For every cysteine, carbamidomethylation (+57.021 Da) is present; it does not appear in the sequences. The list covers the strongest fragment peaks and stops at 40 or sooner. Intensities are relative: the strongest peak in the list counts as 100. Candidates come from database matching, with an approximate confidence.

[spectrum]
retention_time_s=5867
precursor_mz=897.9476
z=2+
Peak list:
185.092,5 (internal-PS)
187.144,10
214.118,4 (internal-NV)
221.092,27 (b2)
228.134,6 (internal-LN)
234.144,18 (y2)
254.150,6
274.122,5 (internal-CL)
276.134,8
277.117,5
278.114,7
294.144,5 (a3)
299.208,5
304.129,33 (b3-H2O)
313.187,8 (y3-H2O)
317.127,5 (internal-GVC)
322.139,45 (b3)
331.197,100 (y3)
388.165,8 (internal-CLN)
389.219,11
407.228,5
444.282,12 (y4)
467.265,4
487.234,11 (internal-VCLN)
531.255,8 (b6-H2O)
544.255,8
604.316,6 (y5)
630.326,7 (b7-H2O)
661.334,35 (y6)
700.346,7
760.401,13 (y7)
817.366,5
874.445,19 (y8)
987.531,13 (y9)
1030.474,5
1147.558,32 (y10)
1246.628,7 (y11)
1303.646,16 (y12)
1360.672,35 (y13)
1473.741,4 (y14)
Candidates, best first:
  YGTLGGVCLNVGCIPSK, 0.99
Calculated mass: 1793.8804 Da
Bonds covered: 14 of 16
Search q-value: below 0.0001
Protein: Dihydrolipoyl dehydrogenase (lpdA, Q1LP41)
Location: 150-166

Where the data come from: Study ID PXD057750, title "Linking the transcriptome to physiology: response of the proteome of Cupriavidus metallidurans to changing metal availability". Material from Cupriavidus metallidurans CH34 was analysed. Experimental condition: medium: Tris-buffered mineral salt medium with sodium gluconate. The proteins were cleaved with trypsin. Instrument: Orbitrap Exploris 480, HCD.